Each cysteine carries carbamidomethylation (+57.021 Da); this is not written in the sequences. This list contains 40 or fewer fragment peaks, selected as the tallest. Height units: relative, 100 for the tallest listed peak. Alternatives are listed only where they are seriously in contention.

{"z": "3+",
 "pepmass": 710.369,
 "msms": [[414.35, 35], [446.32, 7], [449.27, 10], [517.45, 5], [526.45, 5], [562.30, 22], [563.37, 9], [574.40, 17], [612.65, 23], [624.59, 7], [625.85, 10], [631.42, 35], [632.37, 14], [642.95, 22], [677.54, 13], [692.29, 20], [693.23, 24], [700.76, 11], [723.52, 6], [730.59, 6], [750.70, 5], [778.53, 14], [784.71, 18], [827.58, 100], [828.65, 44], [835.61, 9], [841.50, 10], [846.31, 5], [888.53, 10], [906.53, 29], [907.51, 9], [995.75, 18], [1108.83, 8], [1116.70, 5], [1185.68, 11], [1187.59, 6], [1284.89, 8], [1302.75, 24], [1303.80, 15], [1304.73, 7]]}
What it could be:
- GM[Dioxidation]EVIDTGAPLSVPVGGATLGR (fairly confident)
Share of listed intensity explained: 77%
Bonds covered: 10 of 21
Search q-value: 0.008
Fragment matches: y9 (827.58); y9 13C (828.65); y7 (631.42); y9^2 (414.35); b9 (906.53); b13 (1302.75); y13^2 (612.65); b5 (562.30); b13-18^2 (642.95); y17^2 (784.71); y6 (574.40); b13 13C (1303.80); y7 13C (632.37); b16^2 or b7 (778.53); b14^2 (700.76); b12-18 (1185.68); b9-18 (888.53); b4 (449.27); b9 13C (907.51); b5 13C (563.37); y12-18 (1108.83); y4 (446.32); y8 (730.59); y5 (517.45); b11 (1116.70)

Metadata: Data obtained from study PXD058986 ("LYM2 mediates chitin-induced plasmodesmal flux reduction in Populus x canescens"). The sample is from Populus tremula x Populus alba. Conditions of this sample: strain: INRA 717-1B4; material: leaf; extract: chitin bead affinity pull-down, SDS-PAGE gel slice in-gel tryptic digest. The digestion used trypsin. Acquisition was done on LTQ Orbitrap Velos. Fragments were measured at unit resolution, so match them within 0.5 m/z.